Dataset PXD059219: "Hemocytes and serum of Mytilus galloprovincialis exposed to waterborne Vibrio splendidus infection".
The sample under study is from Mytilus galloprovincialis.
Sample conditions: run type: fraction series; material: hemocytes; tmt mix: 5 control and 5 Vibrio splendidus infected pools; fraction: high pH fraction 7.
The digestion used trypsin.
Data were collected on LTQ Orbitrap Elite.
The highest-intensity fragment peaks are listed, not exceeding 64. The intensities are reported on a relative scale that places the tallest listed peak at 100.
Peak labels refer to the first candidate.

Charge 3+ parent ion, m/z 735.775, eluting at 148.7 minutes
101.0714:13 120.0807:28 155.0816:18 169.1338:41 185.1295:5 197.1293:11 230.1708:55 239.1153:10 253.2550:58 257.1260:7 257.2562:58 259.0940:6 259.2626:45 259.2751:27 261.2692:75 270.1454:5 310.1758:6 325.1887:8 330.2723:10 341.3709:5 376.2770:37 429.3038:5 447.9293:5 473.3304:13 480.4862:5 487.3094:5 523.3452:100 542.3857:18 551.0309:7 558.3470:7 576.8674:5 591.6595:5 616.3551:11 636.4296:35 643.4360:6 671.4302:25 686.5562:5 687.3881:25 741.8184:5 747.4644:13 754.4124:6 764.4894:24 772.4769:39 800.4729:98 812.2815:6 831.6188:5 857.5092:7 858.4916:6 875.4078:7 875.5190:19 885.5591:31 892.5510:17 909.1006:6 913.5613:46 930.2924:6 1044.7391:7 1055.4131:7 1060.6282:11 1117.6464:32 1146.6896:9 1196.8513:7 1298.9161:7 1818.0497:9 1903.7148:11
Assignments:
y1: 376.2770
y2: 523.3452
y3: 636.4296
y4: 764.4894
y5: 892.5510
b2: 185.1295
b3: 542.3857
b4: 671.4302
b5: 800.4729
b6: 913.5613
b7: 1060.6282
b8: 1117.6464
y4-17: 747.4644
y5-17: 875.5190
a4: 643.4360
a5: 772.4769
a6: 885.5591
int(GP): 155.0816
int(PV-28): 169.1338
int(PV): 197.1293
int(QQ): 257.1260
int(EE): 259.0940
int(PVQ): 325.1887
int(AK[+229.1629]): 429.3038
int(K[+229.1629]E): 487.3094
int(AK[+229.1629]E): 558.3470
int(K[+229.1629]EE): 616.3551
int(AK[+229.1629]EE): 687.3881
immonium Q: 101.0714
immonium F: 120.0807
whole tag: 230.1708
Best candidate: IAK[+229.1629]EEIFGPVQQIFK[+229.1629] (very strong, 99%)
Calculated monoisotopic mass: 2204.2975 Da | Intensity explained: 64% | Cleavages seen: 12 of 14 | Source protein: aldehyde dehydrogenase (NAD(+)) (MGAL_10B092380B, A0A8B6DV58) | Species: Mytilus galloprovincialis | Neutral mass: 2204.303 Da | Order not fixed by the main ion series: I1-A2, P9-V10